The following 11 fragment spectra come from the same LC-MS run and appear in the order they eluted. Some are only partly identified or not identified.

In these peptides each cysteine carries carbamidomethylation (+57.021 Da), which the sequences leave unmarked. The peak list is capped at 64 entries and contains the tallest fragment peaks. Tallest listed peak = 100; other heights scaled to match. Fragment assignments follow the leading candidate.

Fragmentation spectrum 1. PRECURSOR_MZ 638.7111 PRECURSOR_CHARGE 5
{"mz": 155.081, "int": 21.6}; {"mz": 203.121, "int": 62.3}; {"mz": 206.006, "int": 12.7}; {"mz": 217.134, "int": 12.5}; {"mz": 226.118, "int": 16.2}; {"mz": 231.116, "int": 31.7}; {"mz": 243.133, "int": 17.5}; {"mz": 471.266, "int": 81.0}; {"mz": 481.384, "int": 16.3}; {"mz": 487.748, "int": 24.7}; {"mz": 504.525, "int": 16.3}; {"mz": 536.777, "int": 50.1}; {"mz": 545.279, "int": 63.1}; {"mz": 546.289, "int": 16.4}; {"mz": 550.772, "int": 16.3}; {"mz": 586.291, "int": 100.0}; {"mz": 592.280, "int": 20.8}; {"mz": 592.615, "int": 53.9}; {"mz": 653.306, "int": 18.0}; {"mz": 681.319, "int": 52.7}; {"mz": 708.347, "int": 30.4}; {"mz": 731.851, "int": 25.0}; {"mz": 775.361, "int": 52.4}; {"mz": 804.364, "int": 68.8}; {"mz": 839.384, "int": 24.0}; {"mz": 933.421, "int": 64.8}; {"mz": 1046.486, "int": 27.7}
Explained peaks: {"487.75": "y9 2+", "681.32": "y14 2+", "731.85": "y15 2+ +T", "775.36": "y16 2+ +S", "839.38": "y18 2+ +GA", "592.28": "y19 3+ +P", "550.77": "b10 2+", "586.29": "b11 2+ +A", "708.35": "b13 2+ +PF", "226.12": "PGA internal"}
Candidates, best first:
1. VETHNHPTAIAPFPGASTGSGGEIRDEGATGR, 90%
Mass error: -1.4 ppm
Explained intensity: 36%

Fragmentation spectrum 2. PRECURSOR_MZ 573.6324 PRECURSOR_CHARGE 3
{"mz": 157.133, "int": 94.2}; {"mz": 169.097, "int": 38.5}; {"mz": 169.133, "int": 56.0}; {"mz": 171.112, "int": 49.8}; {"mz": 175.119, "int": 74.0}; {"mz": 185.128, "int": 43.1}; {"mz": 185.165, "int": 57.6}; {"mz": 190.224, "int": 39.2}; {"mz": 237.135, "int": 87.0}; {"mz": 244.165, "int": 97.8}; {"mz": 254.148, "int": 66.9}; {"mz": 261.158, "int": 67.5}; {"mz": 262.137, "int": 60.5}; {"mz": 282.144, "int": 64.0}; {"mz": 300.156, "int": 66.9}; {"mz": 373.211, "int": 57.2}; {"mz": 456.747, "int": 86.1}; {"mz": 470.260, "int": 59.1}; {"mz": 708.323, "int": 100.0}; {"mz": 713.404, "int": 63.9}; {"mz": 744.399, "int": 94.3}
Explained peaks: {"175.12": "y1 +R", "744.40": "y8", "456.75": "y10 2+ +PA", "237.14": "b2 +HV", "708.32": "b7", "300.16": "ADL internal"}
Candidates, best first:
1. HVGADLDVPAGDIGVGAR, 90%
Mass error: +0.4 ppm
Explained intensity: 36%

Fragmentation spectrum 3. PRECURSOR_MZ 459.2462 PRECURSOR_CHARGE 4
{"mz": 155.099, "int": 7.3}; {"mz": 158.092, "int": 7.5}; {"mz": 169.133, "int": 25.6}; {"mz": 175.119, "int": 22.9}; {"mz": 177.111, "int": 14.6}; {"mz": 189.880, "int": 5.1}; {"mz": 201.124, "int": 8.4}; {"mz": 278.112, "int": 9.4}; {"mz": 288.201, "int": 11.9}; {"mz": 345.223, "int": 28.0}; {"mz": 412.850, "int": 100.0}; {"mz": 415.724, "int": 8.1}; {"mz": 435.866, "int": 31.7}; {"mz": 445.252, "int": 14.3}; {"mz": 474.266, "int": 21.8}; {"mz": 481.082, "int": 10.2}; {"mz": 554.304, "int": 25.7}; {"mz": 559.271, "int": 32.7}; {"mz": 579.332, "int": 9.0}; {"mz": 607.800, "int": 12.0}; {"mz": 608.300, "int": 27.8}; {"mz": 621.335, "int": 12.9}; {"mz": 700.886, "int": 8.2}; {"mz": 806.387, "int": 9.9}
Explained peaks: {"175.12": "y1 +R", "288.20": "y2 +L", "345.22": "y3 +G", "474.27": "y4 +E", "621.34": "y5 +F", "415.72": "b7 2+", "158.09": "y1-NH3"}
Candidates, best first:
1. HILHEVTSPQAFEGLR, 90%
Mass error: +1.3 ppm
Explained intensity: 24%

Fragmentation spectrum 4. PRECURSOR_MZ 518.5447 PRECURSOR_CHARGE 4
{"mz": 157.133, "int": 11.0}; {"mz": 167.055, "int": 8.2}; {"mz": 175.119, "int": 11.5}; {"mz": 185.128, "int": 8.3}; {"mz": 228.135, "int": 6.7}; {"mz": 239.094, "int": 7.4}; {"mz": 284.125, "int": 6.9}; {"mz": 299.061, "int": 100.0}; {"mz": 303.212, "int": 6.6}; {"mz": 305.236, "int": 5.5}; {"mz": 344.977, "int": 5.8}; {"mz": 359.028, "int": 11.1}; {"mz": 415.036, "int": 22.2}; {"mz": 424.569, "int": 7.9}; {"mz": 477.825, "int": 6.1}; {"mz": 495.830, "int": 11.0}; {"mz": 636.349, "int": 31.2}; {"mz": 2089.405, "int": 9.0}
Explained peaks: {"175.12": "y1 +R", "303.21": "y2 +K", "636.35": "y11 2+", "424.57": "y11 3+", "185.13": "b2 +AL", "157.13": "a2", "284.13": "PAD internal"}
Candidates, best first:
1. ALLNFAGLPADIKESVEKR, 60%
2. anything else, 40%

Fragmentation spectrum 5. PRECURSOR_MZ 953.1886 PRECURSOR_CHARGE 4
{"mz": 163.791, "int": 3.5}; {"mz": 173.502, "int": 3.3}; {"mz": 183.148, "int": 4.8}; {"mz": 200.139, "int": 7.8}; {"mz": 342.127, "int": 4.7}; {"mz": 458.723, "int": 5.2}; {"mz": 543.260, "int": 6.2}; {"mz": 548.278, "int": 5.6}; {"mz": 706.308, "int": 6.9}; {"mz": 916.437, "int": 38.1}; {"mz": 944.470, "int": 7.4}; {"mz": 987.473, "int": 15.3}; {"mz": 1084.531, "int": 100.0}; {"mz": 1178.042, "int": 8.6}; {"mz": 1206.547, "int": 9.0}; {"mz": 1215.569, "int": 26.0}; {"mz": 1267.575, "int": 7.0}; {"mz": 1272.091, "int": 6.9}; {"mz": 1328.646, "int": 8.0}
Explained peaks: {"706.31": "y5", "916.44": "y7 +PI", "458.72": "y7 2+", "987.47": "y8 +A", "1084.53": "y9 +P", "1215.57": "y10 +M", "1328.65": "y11 +L", "1206.55": "y21 2+", "1272.09": "y22 2+ +M", "200.14": "b2 +AK", "1267.58": "b13", "342.13": "PED internal"}
Candidates, best first:
1. AKPEDQGAGDQGLMFGYASNETDVLMPAPICFSHR, 90%
Mass error: -0.8 ppm
Explained intensity: 86%

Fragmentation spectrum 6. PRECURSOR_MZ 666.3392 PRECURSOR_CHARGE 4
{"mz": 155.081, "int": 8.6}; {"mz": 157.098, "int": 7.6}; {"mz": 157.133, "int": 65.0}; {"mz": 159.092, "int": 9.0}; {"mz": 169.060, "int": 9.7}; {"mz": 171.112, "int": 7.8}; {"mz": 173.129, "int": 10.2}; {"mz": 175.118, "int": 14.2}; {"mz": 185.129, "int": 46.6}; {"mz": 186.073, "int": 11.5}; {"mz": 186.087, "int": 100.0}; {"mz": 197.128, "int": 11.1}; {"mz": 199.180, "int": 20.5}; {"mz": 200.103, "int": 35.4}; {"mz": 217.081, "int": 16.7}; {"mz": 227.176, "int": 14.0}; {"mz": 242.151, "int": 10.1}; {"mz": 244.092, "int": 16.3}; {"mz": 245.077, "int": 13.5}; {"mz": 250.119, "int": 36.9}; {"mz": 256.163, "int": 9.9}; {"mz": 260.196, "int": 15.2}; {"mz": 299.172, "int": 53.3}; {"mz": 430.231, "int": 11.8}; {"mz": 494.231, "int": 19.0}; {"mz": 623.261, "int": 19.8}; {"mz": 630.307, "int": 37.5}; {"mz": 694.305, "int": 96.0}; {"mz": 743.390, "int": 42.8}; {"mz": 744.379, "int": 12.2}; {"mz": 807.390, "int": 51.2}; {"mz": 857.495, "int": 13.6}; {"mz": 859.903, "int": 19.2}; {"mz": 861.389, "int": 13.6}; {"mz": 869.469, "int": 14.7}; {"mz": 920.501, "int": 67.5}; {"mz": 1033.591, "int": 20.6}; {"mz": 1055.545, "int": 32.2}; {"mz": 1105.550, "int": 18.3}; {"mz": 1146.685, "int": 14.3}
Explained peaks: {"494.23": "y4", "623.26": "y5 +E", "694.31": "y6 +A", "807.39": "y7 +I", "1105.55": "y10 +GQI", "185.13": "b2 +AI", "256.16": "b3 +A", "430.23": "y4-CH4SO", "630.31": "y6-CH4SO", "743.39": "y7-CH4SO", "157.13": "a2", "299.17": "AQV internal"}
Candidates, best first:
1. AIAQVGTISANSDESIGQIIAEAM[Oxidation]EK, 90%
Mass error: +4.1 ppm
Explained intensity: 45%

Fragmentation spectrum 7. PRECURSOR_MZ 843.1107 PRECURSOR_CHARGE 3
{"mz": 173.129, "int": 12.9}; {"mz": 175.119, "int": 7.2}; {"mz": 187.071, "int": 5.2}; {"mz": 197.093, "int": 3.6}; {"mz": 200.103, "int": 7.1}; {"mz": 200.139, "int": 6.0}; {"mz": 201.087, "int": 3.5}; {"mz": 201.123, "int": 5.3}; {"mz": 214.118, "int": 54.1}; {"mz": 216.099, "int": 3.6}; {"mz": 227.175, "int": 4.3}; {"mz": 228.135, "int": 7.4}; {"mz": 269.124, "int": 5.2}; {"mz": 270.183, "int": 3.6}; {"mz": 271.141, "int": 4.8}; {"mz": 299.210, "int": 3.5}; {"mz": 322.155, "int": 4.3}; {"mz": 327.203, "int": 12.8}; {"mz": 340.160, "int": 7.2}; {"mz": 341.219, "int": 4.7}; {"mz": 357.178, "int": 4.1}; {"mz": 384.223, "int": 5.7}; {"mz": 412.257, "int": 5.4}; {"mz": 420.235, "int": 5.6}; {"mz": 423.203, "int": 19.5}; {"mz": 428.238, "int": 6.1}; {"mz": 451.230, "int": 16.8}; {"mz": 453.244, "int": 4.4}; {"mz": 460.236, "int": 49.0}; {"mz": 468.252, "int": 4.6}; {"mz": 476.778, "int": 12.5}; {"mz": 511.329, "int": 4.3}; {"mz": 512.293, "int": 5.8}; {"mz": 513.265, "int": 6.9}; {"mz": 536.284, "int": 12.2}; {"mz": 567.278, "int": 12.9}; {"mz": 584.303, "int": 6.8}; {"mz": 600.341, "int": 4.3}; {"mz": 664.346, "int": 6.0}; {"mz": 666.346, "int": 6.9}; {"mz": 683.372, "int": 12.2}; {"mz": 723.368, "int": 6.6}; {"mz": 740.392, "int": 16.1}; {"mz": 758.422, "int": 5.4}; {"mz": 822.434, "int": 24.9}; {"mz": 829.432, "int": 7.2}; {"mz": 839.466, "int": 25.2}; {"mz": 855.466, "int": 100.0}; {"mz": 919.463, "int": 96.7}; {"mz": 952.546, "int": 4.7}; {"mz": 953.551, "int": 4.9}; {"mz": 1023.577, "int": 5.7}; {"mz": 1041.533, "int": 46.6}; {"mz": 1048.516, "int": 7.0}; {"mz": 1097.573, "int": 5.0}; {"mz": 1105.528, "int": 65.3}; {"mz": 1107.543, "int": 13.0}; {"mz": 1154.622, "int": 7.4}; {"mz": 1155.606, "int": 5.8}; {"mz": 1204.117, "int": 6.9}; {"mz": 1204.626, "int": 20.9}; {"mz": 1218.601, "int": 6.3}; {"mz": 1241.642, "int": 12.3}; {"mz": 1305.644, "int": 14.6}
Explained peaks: {"175.12": "y1 +R", "322.16": "y2 +M[Oxidation]", "423.20": "y3 +T", "536.28": "y4 +L", "664.35": "y5 +Q", "919.46": "y8 +PGT", "460.24": "y8 2+", "1048.52": "y9 +E", "1105.53": "y10 +G", "1218.60": "y11 +I", "1305.64": "y12 +S", "214.12": "b2 +VN", "327.20": "b3 +I", "384.22": "b4 +G", "513.27": "b5 +E", "584.30": "b6 +A", "683.37": "b7 +V", "740.39": "b8 +G", "839.47": "b9 +V", "952.55": "b10 +I", "1023.58": "b11 +A", "855.47": "y8-CH4SO", "428.24": "y8-CH4SO 2+", "451.23": "y8-H2O 2+", "1041.53": "y10-CH4SO", "1154.62": "y11-CH4SO", "1241.64": "y12-CH4SO", "197.09": "b2-NH3", "567.28": "b6-NH3", "666.35": "b7-NH3", "723.37": "b8-NH3", "822.43": "b9-NH3", "299.21": "a3", "173.13": "SI-CO internal", "187.07": "GE internal", "200.10": "AQ internal", "200.14": "NI-CO internal", "201.09": "EA internal", "201.12": "SI internal", "216.10": "QS internal", "228.14": "NI internal", "270.18": "GVI internal", "271.14": "AAQ internal", "341.22": "GVIA internal", "357.18": "GEAV internal", "953.55": "b10 isotope"}
Candidates, best first:
1. VNIGEAVGVIAAQSIGEPGTQLTM[Oxidation]R, 99%
Mass error: -0.4 ppm
Explained intensity: 86%

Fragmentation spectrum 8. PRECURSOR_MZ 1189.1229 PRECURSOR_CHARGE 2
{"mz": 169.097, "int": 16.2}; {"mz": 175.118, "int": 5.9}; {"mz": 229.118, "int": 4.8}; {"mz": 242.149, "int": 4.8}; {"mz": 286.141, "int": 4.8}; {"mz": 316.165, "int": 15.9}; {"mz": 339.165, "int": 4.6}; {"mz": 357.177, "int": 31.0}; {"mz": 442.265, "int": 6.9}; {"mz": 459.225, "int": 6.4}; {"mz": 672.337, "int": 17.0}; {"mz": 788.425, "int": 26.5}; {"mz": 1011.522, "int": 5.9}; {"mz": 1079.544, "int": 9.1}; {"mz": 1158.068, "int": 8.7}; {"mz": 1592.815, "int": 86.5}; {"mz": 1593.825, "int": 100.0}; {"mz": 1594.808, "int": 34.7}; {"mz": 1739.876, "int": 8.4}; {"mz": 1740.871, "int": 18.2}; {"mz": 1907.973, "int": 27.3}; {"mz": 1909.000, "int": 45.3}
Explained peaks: {"175.12": "y1 +R", "788.43": "y7", "1079.54": "y10 +GSF", "1592.82": "y15", "1739.88": "y16 +F", "1907.97": "y18 +PA", "242.15": "b3 +AGL", "357.18": "b4 +D", "339.17": "b4-H2O", "169.10": "PA internal", "229.12": "LD internal", "286.14": "GLD internal", "316.17": "PAF internal", "1593.83": "y15 isotope"}
Candidates, best first:
1. AGLDLPAFPTTTIGSFPQTSSIR, 90%
Mass error: -0.5 ppm
Explained intensity: 71%

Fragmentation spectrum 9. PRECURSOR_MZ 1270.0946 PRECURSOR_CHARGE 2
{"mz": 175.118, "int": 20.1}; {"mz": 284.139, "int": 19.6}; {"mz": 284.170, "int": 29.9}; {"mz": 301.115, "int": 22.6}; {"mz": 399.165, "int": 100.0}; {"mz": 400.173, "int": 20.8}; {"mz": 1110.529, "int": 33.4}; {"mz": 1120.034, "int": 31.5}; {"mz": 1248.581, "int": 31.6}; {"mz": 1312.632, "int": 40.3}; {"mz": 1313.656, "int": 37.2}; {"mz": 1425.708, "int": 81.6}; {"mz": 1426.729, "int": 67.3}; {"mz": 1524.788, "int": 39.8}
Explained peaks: {"284.17": "y2 +HK", "1312.63": "y12", "1425.71": "y13 +L", "1524.79": "y14 +V", "1120.03": "y20 2+", "301.12": "b3 +DGQ", "284.14": "PW internal", "399.17": "PWD internal"}
Candidates, best first:
1. DGQPWDANMVLDDGGDLTEILHK, 60%
2. anything else, 40%

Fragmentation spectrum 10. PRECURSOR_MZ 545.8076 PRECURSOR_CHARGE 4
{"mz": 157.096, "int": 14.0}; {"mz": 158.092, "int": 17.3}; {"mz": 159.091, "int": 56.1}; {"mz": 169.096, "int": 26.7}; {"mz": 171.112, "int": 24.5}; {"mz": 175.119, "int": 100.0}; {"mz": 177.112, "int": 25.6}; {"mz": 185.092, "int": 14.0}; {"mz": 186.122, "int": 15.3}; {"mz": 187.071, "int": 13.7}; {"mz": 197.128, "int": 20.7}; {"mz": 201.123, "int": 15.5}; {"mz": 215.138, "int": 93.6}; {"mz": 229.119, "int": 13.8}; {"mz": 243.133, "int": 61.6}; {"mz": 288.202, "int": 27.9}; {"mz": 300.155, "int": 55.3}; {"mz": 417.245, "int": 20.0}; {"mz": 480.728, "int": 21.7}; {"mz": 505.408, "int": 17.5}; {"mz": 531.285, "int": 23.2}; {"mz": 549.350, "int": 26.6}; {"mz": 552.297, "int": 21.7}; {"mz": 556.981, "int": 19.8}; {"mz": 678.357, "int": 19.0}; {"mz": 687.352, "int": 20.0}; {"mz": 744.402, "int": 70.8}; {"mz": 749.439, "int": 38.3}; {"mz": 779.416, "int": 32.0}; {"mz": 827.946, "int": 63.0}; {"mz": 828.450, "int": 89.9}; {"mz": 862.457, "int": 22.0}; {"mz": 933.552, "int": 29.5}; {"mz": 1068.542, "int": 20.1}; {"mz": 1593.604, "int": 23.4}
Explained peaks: {"175.12": "y1 +R", "549.35": "y4 +VFK", "749.44": "y6 +AE", "933.55": "y8 +AL", "687.35": "y12 2+", "779.42": "y14 2+ +AL", "827.95": "y15 2+ +P", "552.30": "y15 3+", "243.13": "b2 +LE", "300.16": "b3 +G", "158.09": "y1-NH3", "678.36": "y12-H2O 2+", "215.14": "a2", "169.10": "PA internal", "171.11": "GI internal", "187.07": "EG internal", "201.12": "EV-CO internal", "229.12": "EV internal", "828.45": "y15 2+ isotope"}
Candidates, best first:
1. LEGIIPALESSHALAEVFKR, 90%
Mass error: +0.5 ppm
Explained intensity: 65%

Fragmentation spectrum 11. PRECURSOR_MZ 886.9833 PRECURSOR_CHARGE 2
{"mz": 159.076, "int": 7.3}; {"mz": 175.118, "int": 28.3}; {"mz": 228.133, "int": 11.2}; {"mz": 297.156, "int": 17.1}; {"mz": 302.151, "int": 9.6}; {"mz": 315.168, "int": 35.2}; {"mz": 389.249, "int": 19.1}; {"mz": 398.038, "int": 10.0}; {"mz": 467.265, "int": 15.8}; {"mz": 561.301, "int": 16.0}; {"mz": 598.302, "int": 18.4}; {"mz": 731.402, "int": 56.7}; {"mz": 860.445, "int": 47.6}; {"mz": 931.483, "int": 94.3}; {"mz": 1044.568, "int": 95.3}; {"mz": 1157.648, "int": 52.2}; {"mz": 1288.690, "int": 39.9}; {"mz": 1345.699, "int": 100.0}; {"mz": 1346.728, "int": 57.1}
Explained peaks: {"175.12": "y1 +R", "389.25": "y3 +TI", "561.30": "y5 +GD", "731.40": "y7 +GI", "860.45": "y8 +E", "931.48": "y9 +A", "1044.57": "y10 +L", "1157.65": "y11 +L", "1288.69": "y12 +M", "1345.70": "y13 +G", "159.08": "b2 +SA", "315.17": "b4 +VG", "297.16": "b4-H2O", "467.27": "b6-H2O", "598.30": "b7-H2O", "228.13": "AVG internal", "302.15": "LGM internal"}
Candidates, best first:
1. SAVGLGMLLAEGIGDTIR, 99%
Mass error: +1.0 ppm
Explained intensity: 91%

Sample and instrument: Taxon: Pseudomonas aeruginosa PAO1. Conditions of this sample: material: cells; medium: M9 minimal medium; time: 16 h (mid-log phase). Digested with trypsin. Data were collected on Q Exactive.